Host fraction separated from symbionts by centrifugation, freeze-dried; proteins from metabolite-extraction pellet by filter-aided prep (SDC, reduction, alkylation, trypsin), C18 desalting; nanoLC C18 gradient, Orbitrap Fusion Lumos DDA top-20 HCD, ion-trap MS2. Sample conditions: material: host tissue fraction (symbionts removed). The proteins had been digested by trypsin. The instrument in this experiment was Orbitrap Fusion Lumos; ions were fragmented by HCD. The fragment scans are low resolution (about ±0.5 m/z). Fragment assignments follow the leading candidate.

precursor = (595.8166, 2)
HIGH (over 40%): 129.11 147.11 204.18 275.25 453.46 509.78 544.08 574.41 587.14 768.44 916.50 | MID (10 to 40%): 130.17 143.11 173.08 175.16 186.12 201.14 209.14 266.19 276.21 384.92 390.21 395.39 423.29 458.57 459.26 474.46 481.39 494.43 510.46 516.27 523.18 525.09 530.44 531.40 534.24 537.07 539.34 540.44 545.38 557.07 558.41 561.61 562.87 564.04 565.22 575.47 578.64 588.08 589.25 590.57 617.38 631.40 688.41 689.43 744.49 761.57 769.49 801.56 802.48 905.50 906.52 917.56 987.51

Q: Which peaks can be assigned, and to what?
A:
y1: 147.11
y2: 204.18
y3: 275.25
y4: 390.21
y6: 574.41
y7: 768.44
y7^2+: 384.92
y8: 905.50
y8^2+: 453.46
y9^2+: 509.78
y10^2+: 545.38
b2: 173.08
b4: 423.29
b5: 617.38
b6: 688.41
b7: 801.56
b8: 916.50
b9: 987.51
y1-H2O: 129.11
y2-H2O: 186.12
parent-H2O^2+: 587.14
y6 13C: 575.47
y7 13C: 769.49
y8 13C: 906.52
b8 13C: 917.56

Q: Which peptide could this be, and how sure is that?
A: TALHH[Carbamidomethyl]AIDAGK
Confidence: very likely

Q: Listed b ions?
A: b2, b4, b5, b6, b7, b8 and b9.